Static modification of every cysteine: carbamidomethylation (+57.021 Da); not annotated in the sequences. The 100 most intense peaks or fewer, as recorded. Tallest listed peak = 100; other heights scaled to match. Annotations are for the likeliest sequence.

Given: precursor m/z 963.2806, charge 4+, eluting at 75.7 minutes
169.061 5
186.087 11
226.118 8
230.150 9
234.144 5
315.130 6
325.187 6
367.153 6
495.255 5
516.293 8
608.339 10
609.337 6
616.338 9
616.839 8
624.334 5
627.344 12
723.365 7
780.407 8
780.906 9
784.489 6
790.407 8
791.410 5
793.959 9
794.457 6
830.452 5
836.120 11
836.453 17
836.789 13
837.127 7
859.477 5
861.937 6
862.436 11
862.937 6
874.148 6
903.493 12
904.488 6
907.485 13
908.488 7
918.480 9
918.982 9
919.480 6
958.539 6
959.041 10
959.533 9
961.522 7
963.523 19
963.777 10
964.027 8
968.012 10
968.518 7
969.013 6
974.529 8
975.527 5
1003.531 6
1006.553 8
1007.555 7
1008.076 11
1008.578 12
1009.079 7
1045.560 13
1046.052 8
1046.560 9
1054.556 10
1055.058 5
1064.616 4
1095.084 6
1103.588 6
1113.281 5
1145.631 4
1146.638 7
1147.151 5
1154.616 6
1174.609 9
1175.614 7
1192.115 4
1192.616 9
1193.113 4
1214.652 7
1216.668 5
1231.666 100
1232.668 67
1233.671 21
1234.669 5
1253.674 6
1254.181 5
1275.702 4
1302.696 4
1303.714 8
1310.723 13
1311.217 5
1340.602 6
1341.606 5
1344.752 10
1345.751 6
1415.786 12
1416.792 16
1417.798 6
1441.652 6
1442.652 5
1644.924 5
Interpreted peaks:
234.144,y_2
495.255,y_4
608.339,y_5
723.365,y_6
907.485,y_8
1006.553,y_9
1231.666,y_11
616.338,y_11^2+
1344.752,y_12
1415.786,y_13
1644.924,y_15
958.539,y_18^2+
1008.076,y_19^2+
1064.616,y_20^2+
186.087,b_2
315.130,b_3
627.344,b_6
790.407,b_7
903.493,b_8
974.529,b_9
1045.560,b_10
1174.609,b_11
1302.696,b_12
780.407,b_14^2+
861.937,b_15^2+
918.480,b_16^2+
968.012,b_17^2+
1003.531,b_18^2+
1103.588,b_20^2+
1253.674,b_23^2+
836.120,b_23^3+
169.061,b_2-NH3
1095.084,b_20-NH3^2+
226.118,internal PQ
230.150,internal TK
325.187,internal PQV
624.334,internal PQVALD
609.337,y_5 13C
616.839,y_11^2+ 13C
780.906,b_14^2+ 13C
791.410,b_7 13C
836.453,b_23^3+ 13C
836.789,b_23^3+ 13C2
837.127,b_23^3+ 13C3
862.436,b_15^2+ 13C
862.937,b_15^2+ 13C2
904.488,b_8 13C
908.488,y_8 13C
918.982,b_16^2+ 13C
919.480,b_16^2+ 13C2
959.041,y_18^2+ 13C
968.518,b_17^2+ 13C
969.013,b_17^2+ 13C2
975.527,b_9 13C
1007.555,y_9 13C
1008.578,y_19^2+ 13C
1009.079,y_19^2+ 13C2
1046.560,b_10 13C
1175.614,b_11 13C
1232.668,y_11 13C
1233.671,y_11 13C2
1234.669,y_11 13C3
1254.181,b_23^2+ 13C
1345.751,y_12 13C
1416.792,y_13 13C
1417.798,y_13 13C2
Possible peptides:
  GQEAKLYLAAEKQEYIVATVTKAIPQVALDLNFSK (0.99)
Modified residues: none
Calculated mass: 3849.0928 Da
Intensity explained: 75%
Bonds covered: 24 of 34
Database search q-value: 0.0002
Protein's organism: Drosophila melanogaster
Order not fixed by the main ion series: G1-Q2, A4-L6, Q13-E14, T19-V20, T21-K22, P25-Q26, A28-L29, N32-F33, S34-K35

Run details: Organism of origin: Drosophila melanogaster. Experimental condition: material: ovary; extract: streptavidin-enriched biotinylated peptides. Protease for the digest: trypsin. The instrument in this experiment was Orbitrap Eclipse; ions were fragmented by HCD.